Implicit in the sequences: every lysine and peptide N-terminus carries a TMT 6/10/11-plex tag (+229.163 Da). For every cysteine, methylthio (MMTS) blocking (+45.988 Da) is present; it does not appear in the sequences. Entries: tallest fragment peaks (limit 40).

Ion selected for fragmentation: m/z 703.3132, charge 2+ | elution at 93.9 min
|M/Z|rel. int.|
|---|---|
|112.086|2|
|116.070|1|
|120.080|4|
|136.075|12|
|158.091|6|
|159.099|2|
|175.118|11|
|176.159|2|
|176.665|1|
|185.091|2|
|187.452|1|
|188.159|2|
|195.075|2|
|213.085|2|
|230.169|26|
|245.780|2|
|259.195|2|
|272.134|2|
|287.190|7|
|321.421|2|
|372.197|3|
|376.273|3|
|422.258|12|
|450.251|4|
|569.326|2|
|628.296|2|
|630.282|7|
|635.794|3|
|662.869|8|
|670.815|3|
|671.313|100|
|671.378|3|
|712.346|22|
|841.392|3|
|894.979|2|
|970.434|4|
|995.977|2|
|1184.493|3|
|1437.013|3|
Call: GYFDEEM(+15.99)NR
Posterior probability: 0.99
Chemical formula: C57[13C]4H89N14[15N]O21S
Calculated monoisotopic mass: 1404.6183 Da
Error: -4.6 ppm
Intensity explained: 81%
Bonds covered: 6 of 8
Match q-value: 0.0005
Order not fixed by the main ion series: F3-D4, M7-N8
Annotated peaks: 671.313 = parent-CH4SO++ | 230.169 = intact tag | 712.346 = b4+ | 136.075 = imm. Y | 422.258 = a2+ | 175.118 = y1+ | 287.190 = b1+ | 630.282 = y5-CH4SO+ | 158.091 = y1-NH3+ | 120.080 = imm. F | 970.434 = b6+ | 450.251 = b2+ | 372.197 = y3-CH4SO+ | 841.392 = b5+ | 112.086 = imm. R-NH3 | 569.326 = a3+ | 259.195 = a1+ | 272.134 = y2-NH3+

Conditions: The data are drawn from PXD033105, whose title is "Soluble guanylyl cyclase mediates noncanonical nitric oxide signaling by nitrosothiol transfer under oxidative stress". Species in the dataset: Mus musculus and Rattus norvegicus. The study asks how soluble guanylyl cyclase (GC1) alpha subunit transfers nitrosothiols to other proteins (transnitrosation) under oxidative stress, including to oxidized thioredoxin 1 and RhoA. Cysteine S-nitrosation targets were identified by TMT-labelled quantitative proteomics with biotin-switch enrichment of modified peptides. Proteolysis was carried out with trypsin. These spectra were measured on Q Exactive HF.